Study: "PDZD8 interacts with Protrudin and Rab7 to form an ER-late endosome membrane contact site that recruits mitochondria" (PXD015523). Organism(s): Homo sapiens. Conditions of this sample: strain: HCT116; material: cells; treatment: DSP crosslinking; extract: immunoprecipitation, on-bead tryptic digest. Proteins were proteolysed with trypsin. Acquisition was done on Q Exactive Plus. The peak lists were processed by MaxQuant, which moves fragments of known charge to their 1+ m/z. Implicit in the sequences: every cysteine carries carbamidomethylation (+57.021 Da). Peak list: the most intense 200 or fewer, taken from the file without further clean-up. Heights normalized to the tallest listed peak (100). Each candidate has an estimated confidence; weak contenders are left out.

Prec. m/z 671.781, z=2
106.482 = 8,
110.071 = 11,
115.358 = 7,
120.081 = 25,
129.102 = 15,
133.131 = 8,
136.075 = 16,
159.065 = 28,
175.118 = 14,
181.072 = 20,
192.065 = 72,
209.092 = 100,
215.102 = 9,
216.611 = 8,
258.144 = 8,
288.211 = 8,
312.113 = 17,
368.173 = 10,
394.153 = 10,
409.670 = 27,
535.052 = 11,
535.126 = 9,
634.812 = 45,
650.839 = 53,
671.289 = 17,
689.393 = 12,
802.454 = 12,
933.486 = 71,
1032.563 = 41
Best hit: KEYCM(+15.99)YYNR, fairly confident
Modified residues: oxidation on M5; Molecular formula: C58H83N15O18S2; Theoretical neutral mass: 1341.5482 Da; Cleavages seen: 2 of 8; Protein: Zinc finger CCCH domain-containing protein 3 (ZC3H3, Q8IXZ2); Species: Homo sapiens; Stretches of unproven order: K1-E2, Y3-N8
Ions assigned: 136.08 imm(Y) | 175.12 y(1) | 258.14 b(2)